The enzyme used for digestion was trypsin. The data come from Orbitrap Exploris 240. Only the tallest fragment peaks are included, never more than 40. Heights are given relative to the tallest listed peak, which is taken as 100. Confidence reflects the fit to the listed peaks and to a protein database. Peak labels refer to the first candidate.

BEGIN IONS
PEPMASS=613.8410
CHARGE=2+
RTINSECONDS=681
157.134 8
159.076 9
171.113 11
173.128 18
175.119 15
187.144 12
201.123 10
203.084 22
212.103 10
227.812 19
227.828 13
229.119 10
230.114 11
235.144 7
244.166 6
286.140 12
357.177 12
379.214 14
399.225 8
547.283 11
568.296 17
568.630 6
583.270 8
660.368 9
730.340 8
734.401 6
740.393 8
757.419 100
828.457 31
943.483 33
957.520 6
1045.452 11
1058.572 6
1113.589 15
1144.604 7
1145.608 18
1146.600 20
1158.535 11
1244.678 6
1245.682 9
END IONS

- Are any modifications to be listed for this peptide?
  No, none to report.

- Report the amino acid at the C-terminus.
  Arginine, i.e. R.

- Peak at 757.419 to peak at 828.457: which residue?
  Taking the difference yields 71.038, in agreement with alanine (A), residue mass 71.037.

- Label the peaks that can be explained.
  175.119 is y1, 547.283 is y5, 660.368 is y6, 757.419 is y7, 379.214 is y7^2, 828.457 is y8, 943.483 is y9, 1113.589 is y11, 171.113 is b2, 399.225 is b4, 740.393 is y7-17, 173.128 is int(SI-28), 201.123 is int(SI), 229.119 is int(LD), 286.140 is int(GLD), 357.177 is int(GLDA)

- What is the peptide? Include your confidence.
  1. LGLDAPLGSIDR: confident
Apparently also in the isolation window: ATGALAAKIDEAFGSYEK [z=3] - 230.114 is b3, 583.270 is y5, 730.340 is y6, 1045.452 is y9, 1158.535 is y10